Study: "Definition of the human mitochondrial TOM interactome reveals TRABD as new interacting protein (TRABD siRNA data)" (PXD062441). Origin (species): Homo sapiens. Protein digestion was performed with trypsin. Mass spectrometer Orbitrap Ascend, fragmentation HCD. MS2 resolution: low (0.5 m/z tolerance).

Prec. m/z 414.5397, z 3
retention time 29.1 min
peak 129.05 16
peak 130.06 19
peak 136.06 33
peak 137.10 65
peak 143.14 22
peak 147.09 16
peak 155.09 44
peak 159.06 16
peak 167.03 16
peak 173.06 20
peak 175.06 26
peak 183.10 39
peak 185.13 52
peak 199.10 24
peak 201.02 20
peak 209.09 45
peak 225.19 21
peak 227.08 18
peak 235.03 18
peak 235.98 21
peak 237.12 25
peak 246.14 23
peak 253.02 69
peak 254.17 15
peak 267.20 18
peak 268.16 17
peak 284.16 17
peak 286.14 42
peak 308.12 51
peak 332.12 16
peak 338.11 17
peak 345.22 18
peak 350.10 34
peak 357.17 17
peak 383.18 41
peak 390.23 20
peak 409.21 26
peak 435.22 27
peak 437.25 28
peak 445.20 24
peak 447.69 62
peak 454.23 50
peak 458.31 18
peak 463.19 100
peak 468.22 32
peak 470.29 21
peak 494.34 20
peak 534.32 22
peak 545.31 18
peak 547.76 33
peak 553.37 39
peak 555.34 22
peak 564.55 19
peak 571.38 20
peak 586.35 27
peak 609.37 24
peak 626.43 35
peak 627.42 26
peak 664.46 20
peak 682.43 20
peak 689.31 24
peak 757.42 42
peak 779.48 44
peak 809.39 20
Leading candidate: FAEHGETLAMK[Label:13C(6)15N(2)] - 0.99
Elemental formula: C48[13C]6H84N12[15N]2O17S | Theoretical neutral mass: 1240.6002 Da | Precursor mass error: -2.3 ppm | Matched intensity: 20% | Precursor neutral mass: 1240.597 Da | Order taken from the database: A2-E3, G5-E6
Fragment matches: 137.10: y1-H2O, 155.09: y1, 201.02: b2-H2O, 286.14: y2, 357.17: y3, 447.69: y8²⁺, 470.29: y4, 547.76: y10²⁺, 571.38: y5, 757.42: y7